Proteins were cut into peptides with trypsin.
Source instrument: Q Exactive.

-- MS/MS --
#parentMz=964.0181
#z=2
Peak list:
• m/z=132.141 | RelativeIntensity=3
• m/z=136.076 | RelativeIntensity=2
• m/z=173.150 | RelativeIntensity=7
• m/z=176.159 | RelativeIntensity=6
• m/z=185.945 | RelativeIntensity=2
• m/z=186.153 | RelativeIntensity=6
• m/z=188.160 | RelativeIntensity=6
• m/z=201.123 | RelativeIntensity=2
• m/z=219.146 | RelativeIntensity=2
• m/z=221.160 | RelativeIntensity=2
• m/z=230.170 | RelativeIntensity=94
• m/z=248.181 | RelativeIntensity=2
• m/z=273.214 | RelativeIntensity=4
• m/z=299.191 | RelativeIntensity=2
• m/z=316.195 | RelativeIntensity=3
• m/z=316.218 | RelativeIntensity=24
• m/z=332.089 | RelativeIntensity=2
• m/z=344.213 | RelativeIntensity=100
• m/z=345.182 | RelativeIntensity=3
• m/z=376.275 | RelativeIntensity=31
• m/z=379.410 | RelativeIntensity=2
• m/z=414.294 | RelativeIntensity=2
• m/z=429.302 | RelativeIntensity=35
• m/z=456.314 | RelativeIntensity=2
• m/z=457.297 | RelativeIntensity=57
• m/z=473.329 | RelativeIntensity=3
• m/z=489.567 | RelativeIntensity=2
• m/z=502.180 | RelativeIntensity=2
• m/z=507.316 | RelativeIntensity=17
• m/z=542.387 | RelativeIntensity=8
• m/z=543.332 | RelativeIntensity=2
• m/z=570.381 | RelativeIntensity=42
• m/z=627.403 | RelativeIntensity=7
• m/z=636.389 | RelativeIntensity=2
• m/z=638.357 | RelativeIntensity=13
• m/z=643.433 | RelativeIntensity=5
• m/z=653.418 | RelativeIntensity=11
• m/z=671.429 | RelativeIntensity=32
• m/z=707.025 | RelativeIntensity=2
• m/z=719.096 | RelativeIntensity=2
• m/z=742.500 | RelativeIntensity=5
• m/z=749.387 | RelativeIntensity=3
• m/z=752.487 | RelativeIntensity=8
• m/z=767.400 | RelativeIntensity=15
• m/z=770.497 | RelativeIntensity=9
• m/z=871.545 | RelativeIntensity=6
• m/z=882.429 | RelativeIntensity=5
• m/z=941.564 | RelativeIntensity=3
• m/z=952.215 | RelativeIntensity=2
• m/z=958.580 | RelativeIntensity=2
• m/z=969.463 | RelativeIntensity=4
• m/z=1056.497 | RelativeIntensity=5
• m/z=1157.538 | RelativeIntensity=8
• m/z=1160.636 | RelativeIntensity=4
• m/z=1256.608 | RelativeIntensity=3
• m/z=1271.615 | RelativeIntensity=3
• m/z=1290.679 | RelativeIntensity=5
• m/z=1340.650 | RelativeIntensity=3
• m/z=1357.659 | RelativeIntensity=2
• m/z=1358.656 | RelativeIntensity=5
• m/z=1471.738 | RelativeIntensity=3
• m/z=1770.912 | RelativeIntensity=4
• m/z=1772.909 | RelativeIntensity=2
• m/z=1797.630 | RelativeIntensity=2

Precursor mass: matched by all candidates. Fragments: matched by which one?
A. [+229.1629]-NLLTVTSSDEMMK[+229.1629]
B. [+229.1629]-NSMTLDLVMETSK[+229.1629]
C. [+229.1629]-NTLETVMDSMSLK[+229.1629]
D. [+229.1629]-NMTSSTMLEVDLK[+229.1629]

A.

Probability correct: 0.99
Annotation: 201.123 = int(TV), 230.170 = intact tag, 316.218 = a1, 344.213 = b1, 376.275 = y1, 429.302 = a2, 457.297 = b2, 507.316 = y2, 542.387 = a3, 570.381 = b3, 638.357 = y3, 643.433 = a4, 653.418 = b4-H2O, 671.429 = b4, 742.500 = a5, 749.387 = y4-H2O, 752.487 = b5-H2O, 767.400 = y4, 770.497 = b5, 871.545 = b6, 882.429 = y5, 958.580 = b7, 969.463 = y6, 1056.497 = y7, 1157.538 = y8, 1160.636 = b9, 1256.608 = y9, 1357.659 = y10